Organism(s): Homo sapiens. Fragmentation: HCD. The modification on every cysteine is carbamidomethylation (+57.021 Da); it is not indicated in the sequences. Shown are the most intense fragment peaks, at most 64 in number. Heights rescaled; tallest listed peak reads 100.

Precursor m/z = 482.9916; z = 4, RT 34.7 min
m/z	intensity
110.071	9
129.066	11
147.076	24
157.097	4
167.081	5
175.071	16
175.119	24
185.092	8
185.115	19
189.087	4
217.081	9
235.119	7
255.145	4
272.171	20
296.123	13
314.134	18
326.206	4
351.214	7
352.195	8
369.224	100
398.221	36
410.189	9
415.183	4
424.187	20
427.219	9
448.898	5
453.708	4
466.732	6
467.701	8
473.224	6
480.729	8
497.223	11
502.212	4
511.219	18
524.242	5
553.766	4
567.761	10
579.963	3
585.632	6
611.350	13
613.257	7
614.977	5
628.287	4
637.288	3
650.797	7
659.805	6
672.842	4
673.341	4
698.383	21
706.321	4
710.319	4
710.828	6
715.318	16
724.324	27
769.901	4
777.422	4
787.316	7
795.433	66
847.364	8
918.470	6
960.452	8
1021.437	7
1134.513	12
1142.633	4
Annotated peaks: 369.224 (y3), 795.433 (y7), 398.221 (y7 2+), 724.324 (b14 2+), 147.076 (a2), 175.119 (y1), 698.383 (y6), 272.171 (y2), 185.115 (y3 2+), 314.134 (internal-PSE), 511.219 (b10 2+), 715.318 (b14-H2O 2+), 175.071 (b2), 296.123 (internal-PSE-H2O), 611.350 (y5), 1134.513 (b11), 567.761 (b11 2+), 217.081 (internal-SE), 427.219 (internal-LPSE), 110.071 (imm H), 185.092 (internal-PS), 352.195 (y3-NH3), 351.214 (y3-H2O), 235.119 (internal-PH), 650.797 (b13-H2O 2+), 787.316 (b8), 1021.437 (b10), 473.224 (internal-HTPH), 585.632 (y16 3+), 659.805 (b13 2+), 167.081 (internal-PS-H2O), 1142.633 (y10), 777.422 (y7-H2O), 769.901 (y14 2+), 189.087 (internal-SE-CO), 255.145 (y2-NH3), 157.097 (internal-PS-CO), 502.212 (b10-H2O 2+)
Likeliest peptide: SSSEASHTPHLPSELPPR - 99%
Formula: C82H129N25O29 | Theoretical neutral mass: 1927.9388 Da | Precursor mass error: -0.8 ppm | Explained intensity: 78% | Source protein: Transmembrane protein 171 (TMEM171, Q8WVE6) | Residues: 286-303 | Residues whose order the peaks leave open: S3-E4, A5-T8, P9-H10